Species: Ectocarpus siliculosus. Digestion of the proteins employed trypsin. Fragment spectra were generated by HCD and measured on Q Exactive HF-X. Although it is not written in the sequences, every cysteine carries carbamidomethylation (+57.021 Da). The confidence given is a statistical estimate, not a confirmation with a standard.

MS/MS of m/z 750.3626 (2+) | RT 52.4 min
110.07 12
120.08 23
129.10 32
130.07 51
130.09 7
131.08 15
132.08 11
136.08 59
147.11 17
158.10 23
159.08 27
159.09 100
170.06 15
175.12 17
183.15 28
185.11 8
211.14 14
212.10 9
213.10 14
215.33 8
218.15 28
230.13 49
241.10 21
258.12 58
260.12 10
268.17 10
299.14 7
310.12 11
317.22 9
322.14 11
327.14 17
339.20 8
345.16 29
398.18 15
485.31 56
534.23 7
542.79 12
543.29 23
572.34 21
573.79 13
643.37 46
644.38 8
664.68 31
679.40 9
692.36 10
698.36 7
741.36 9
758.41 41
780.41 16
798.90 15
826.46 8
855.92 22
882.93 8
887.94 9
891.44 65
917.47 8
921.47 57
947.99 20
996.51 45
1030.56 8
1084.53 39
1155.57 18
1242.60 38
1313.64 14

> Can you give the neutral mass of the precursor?
1498.711 Da [(m/z − 1.00728) × 2].

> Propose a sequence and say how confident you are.
WASAYYDASPAVAK 0.99

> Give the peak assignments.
{"W immonium": 159.09, "Y immonium": 136.08, "b2": 258.12, "y9": 921.47, "y5": 485.31, "a2": 230.13, "y8": 758.41, "y10": 1084.53, "y12": 1242.60, "y1-H2O": 129.10, "b3": 345.16, "y2": 218.15, "internal-AS": 159.08, "y6": 572.34, "y11": 1155.57, "b3-H2O": 327.14, "y1": 147.11, "internal-AS-CO": 131.08, "b4-H2O": 398.18, "y13": 1313.64, "internal-SAY": 322.14, "internal-PAV": 268.17, "prec-H2O++": 741.36, "y3": 317.22, "internal-PAVA": 339.20, "y1-NH3": 130.09}

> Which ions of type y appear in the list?
y1, y2, y3, y5, y6, y8, y9, y10, y11, y12 and y13.

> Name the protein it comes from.
Ribosomal protein S6 (Esi_0037_0008, D8LLJ6), residues 71 to 84.

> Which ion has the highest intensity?
The ion W immonium accounts for m/z 159.09: the immonium ion of tryptophan.